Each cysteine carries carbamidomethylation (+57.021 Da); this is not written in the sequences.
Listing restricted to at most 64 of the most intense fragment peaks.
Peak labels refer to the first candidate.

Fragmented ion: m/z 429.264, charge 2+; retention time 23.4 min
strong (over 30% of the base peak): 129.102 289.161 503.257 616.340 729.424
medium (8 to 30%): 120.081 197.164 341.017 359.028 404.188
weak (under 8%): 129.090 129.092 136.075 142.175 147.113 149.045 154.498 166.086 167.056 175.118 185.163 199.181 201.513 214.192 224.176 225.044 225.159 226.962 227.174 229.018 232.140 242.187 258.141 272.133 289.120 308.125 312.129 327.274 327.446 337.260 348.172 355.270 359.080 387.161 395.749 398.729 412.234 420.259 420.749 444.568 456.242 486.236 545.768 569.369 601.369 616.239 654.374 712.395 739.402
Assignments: 232.140 (y2+) | 289.161 (y3+) | 404.188 (y4+) | 503.257 (y5+) | 616.340 (y6+) | 729.424 (y7+) | 242.187 (b2+) | 355.270 (b3+) | 569.369 (b5+) | 272.133 (y3-NH3+) | 387.161 (y4-NH3+) | 712.395 (y7-NH3+) | 224.176 (b2-H2O+) | 225.159 (b2-NH3+) | 337.260 (b3-H2O+) | 214.192 (a2+) | 327.274 (a3+) | 420.259 (parent-H2O++) | 420.749 (parent-NH3++) | 199.181 (internal LI-CO) | 227.174 (internal LI)
Interpretation: KLIVDGRG, probability 0.99
Modifications: none; Formula: C37H68N12O11; Monoisotopic mass: 856.5131 Da; Matched intensity: 61%; Bond coverage: 6 of 7; Observed mass: 856.513 Da; Order not shown by the fragments: R7-G8

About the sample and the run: The sample was sourced from Homo sapiens. Enzyme: Lys-N. The peptide ions were fragmented by HCD; the mass spectrometer was Orbitrap Eclipse.